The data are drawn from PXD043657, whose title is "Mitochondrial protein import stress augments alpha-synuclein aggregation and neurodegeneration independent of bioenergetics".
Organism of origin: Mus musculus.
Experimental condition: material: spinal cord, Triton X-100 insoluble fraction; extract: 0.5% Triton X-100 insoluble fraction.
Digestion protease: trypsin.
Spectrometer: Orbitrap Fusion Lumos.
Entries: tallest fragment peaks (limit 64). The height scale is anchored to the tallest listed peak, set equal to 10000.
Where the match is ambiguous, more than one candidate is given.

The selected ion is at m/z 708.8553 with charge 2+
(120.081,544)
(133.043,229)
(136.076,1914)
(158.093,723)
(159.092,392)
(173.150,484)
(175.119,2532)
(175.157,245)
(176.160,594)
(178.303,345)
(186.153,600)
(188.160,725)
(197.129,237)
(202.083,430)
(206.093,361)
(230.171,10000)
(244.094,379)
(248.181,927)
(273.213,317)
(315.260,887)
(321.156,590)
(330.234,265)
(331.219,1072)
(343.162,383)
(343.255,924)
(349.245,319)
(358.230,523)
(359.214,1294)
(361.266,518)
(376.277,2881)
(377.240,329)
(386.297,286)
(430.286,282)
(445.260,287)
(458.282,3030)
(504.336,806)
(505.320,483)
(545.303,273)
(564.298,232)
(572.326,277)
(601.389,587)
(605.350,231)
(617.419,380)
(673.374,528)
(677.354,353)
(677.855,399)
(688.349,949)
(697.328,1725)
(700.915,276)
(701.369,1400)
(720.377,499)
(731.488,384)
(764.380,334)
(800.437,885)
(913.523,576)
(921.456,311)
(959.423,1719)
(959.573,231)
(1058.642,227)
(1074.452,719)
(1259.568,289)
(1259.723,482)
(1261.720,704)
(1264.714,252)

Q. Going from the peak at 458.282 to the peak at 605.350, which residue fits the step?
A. Taking the difference yields 147.068, in agreement with phenylalanine (F), residue mass 147.068.

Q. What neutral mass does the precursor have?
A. Computed: 1415.696 Da. Method: (m/z − 1.00728) × 2.

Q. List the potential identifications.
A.
* (tmt)-IN(deam)FDSNSAYR (confidence 0.99)

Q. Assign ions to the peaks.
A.
| m/z | ion |
|---|---|
| 120.081 | immonium F |
| 136.076 | immonium Y |
| 158.093 | y1-NH3 |
| 175.119 | y1 |
| 230.171 | tag ion |
| 315.260 | a1 |
| 321.156 | y2-NH3 |
| 343.255 | b1 |
| 430.286 | a2 |
| 458.282 | b2 |
| 605.350 | b3 |
| 697.328 | y6 |
| 720.377 | b4 |
| 921.456 | b6 |
| 959.423 | y8 |
| 1074.452 | y9 |

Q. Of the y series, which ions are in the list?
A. y1, y6, y8 and y9.